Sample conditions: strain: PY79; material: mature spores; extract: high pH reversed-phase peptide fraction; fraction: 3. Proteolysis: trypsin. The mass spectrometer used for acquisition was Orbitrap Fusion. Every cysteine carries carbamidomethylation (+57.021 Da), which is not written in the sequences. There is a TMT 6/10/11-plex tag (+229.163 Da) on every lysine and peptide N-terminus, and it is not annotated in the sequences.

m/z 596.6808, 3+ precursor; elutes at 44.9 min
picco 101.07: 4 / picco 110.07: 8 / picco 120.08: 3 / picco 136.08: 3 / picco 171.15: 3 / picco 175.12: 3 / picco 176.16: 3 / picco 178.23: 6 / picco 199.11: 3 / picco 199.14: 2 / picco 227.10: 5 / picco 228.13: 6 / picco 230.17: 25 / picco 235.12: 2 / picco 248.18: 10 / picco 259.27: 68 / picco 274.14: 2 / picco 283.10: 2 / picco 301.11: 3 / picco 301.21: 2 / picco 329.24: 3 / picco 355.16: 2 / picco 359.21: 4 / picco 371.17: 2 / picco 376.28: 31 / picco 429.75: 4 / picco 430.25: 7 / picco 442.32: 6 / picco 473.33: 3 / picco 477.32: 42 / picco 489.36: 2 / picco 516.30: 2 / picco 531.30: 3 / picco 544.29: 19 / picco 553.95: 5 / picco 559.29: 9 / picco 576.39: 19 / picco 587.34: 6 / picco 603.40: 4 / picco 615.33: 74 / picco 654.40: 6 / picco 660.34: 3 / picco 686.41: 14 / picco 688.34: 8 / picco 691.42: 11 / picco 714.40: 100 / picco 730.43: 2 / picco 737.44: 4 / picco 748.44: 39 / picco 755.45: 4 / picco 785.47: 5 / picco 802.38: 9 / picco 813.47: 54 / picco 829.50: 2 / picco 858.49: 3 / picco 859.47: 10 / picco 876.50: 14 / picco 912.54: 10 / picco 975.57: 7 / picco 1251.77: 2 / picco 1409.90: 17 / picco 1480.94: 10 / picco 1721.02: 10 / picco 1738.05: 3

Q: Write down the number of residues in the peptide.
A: 14 amino acid residues.

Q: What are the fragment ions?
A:
imm(Q)	101.07
int(VV-CO)	171.15
int(VV)	199.14
int(VQ)	228.13
cleaved tag	230.17
int(QGD)	301.11
b1	301.21
y1	376.28
y6-H2O++	429.75
y2	477.32
a4	516.30
b4	544.29
y3	576.39
a5	587.34
b5	615.33
a6	686.41
y4	691.42
b6	714.40
y5-H2O	730.43
y5	748.44
a7	785.47
b7	813.47
y6-H2O	858.49
y6-NH3	859.47
y6	876.50
b8	912.54
y7	975.57

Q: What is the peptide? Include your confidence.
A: AGGEAVVVQGDVTK
Probability: 99%

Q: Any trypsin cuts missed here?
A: Zero.

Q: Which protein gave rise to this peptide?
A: Glucose 1-dehydrogenase (gdh, P12310), residues 55 to 68.

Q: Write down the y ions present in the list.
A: y1, y2, y3, y4, y5, y6 and y7.

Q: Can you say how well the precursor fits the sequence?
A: Against the calculated m/z of 596.6804, the error is +0.6 ppm.